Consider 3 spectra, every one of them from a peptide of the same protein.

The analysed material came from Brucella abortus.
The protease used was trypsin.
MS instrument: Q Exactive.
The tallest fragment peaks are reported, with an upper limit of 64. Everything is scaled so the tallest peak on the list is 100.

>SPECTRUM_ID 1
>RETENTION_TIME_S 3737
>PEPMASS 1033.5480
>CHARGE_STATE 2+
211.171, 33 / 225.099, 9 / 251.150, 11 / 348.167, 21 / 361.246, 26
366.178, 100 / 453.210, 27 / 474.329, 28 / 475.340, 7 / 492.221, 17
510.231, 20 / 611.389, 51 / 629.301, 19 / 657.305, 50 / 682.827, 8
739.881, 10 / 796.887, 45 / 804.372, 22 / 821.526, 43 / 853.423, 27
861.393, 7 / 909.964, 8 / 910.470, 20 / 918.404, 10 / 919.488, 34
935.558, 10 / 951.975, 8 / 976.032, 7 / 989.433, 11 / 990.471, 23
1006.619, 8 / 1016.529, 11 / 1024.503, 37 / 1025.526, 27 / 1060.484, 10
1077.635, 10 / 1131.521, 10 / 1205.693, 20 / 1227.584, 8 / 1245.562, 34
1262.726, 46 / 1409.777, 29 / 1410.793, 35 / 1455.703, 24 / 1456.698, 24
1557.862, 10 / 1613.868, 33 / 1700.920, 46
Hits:
1. DLHSGFFGGAAANPIHILTK | very strong, 99%
Peak annotations: 366.178 [b3], 611.389 [y5], 657.305 [b6], 1262.726 [y13], 1700.920 [y17], 796.887 [b16^2], 821.526 [y7], 919.488 [y18^2], 1245.562 [b13], 1613.868 [y16], 1409.777 [y14], 474.329 [y4], 453.210 [b4], 853.423 [b17^2], 361.246 [y3], 1456.698 [b15+i], 1455.703 [b15], 804.372 [b7], 348.167 [b3-H2O], 1205.693 [y12], 510.231 [b5], 910.470 [y18-H2O^2], 629.301 [a6], 492.221 [b5-H2O], 989.433 [b10], 251.150 [internal LH], 1077.635 [y10], 1131.521 [b12], 1060.484 [b11], 918.404 [b9], 935.558 [y8], 225.099 [internal HS], 951.975 [b19-NH3^2], 1006.619 [y9], 909.964 [b18^2], 861.393 [b8], 976.032 [y19^2]

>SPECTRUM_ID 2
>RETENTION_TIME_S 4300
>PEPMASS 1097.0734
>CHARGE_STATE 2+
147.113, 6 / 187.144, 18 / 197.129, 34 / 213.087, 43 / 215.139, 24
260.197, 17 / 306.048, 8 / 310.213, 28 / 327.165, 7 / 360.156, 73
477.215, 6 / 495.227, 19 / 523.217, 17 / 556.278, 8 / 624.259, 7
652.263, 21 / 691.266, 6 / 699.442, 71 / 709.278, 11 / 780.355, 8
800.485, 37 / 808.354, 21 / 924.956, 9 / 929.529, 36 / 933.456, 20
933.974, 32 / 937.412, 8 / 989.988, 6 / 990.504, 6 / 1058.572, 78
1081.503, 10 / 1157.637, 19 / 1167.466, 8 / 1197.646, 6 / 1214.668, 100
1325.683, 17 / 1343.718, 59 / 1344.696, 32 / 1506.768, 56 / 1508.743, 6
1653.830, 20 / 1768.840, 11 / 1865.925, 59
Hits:
1. ITIPDFYEGVEETPTQILK | very strong, 99%
Peak annotations: 1214.668 [y11], 1058.572 [y9], 360.156 [internal PDF], 699.442 [y6], 1343.718 [y12], 1865.925 [y16], 1506.768 [y13], 213.087 [internal PD], 800.485 [y7], 929.529 [y8], 197.129 [b2-H2O], 310.213 [b3-H2O], 215.139 [b2], 652.263 [internal PDFYE], 933.456 [y16^2], 1653.830 [y14], 1157.637 [y10], 187.144 [a2], 523.217 [internal PDFY], 1325.683 [y12-H2O], 260.197 [y2], 709.278 [internal PDFYEG], 1768.840 [y15], 924.956 [y16-NH3^2], 327.165 [internal PTQ], 989.988 [y17^2], 1197.646 [y11-NH3], 147.113 [y1]

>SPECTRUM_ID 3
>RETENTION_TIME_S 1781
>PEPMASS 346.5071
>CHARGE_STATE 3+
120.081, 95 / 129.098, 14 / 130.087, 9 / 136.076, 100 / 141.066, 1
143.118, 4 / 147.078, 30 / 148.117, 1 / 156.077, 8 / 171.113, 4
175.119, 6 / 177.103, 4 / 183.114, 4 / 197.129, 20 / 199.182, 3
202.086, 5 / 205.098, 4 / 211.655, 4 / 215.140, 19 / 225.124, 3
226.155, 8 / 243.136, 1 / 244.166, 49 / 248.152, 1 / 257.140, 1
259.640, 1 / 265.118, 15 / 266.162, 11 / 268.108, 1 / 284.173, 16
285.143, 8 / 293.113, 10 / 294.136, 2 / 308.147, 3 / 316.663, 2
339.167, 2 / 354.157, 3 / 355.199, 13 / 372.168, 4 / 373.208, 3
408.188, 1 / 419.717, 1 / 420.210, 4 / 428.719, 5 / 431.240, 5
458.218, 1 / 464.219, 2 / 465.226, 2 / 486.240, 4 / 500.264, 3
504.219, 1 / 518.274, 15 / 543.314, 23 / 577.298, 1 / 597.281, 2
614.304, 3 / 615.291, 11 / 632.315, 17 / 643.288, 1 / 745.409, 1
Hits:
1. YELNSFHK | very strong, 99%
Peak annotations: 136.076 [imm Y], 120.081 [imm F], 215.140 [internal EL-CO], 632.315 [y5], 284.173 [y2], 518.274 [y4], 265.118 [a2], 266.162 [y2-H2O], 615.291 [y5-NH3], 293.113 [b2], 130.087 [y1-NH3], 431.240 [y3], 428.719 [y7-H2O^2], 372.168 [internal SFH], 500.264 [y4-H2O], 308.147 [y5-NH3^2], 614.304 [y5-H2O], 354.157 [internal SFH-H2O], 373.208 [y6^2], 225.124 [internal EL-H2O], 316.663 [y5^2], 745.409 [y6], 243.136 [internal EL], 259.640 [y4^2]

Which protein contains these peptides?
Peptidase, M20/M25/M40 family (BruAb1_0118, Q57FQ0).

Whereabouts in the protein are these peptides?
DLHSGFFGGAAANPIHILTK (225-244), ITIPDFYEGVEETPTQILK (256-274), YELNSFHK (447-454).

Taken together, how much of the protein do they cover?
The protein has 471 residues and they cover 47 of them (10%).